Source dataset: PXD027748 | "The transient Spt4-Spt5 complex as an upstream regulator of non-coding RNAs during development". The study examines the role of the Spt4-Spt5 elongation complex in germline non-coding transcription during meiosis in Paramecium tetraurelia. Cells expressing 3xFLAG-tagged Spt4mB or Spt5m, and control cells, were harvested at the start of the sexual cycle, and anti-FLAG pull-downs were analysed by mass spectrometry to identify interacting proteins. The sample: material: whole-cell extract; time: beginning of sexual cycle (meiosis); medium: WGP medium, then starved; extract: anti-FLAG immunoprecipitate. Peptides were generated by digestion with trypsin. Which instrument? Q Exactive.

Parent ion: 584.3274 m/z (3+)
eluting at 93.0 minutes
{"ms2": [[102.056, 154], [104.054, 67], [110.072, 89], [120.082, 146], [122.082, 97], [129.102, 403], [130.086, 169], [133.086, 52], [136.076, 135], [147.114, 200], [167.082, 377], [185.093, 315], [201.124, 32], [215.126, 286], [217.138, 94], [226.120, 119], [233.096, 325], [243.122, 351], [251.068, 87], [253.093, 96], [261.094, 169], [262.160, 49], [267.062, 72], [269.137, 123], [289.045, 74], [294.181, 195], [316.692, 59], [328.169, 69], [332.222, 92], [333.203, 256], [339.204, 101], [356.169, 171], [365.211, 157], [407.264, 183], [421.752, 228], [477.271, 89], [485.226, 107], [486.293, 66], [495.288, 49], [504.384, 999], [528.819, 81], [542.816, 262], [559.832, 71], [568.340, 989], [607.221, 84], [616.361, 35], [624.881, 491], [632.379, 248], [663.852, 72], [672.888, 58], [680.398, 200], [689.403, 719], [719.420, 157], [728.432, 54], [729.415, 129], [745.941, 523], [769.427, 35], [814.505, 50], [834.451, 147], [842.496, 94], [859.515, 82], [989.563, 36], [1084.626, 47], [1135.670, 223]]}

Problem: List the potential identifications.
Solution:
#1 EMIELPLRHPQLFK, firm, 99%

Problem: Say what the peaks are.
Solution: [(102.056, "a1"), (104.054, "imm(M)"), (110.072, "imm(H)"), (120.082, "imm(F)"), (129.102, "y1-H2O"), (130.086, "y1-NH3"), (147.114, "y1"), (226.120, "PQ internal"), (233.096, "a2"), (261.094, "b2"), (294.181, "y2"), (316.692, "y5²⁺"), (339.204, "PQL internal"), (356.169, "b3-H2O"), (407.264, "y3"), (559.832, "y9-NH3²⁺"), (568.340, "y9²⁺"), (616.361, "y10-NH3²⁺"), (624.881, "y10²⁺"), (632.379, "y5"), (663.852, "b11-H2O²⁺"), (680.398, "y11-H2O²⁺"), (689.403, "y11²⁺"), (729.415, "PLRHPQ internal"), (745.941, "y12²⁺"), (769.427, "y6"), (1135.670, "y9")]

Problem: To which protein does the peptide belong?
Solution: Uncharacterized protein (GSPATT00021903001, A0E0B8), residues 231 to 244; number of other genes with the same peptide: 1.

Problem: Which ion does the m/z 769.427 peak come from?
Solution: At m/z 769.427 the ion is y6, which denotes the last 6 residues (HPQLFK), charge 1+.

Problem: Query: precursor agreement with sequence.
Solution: Against the calculated m/z of 584.3273, the error is +0.2 ppm.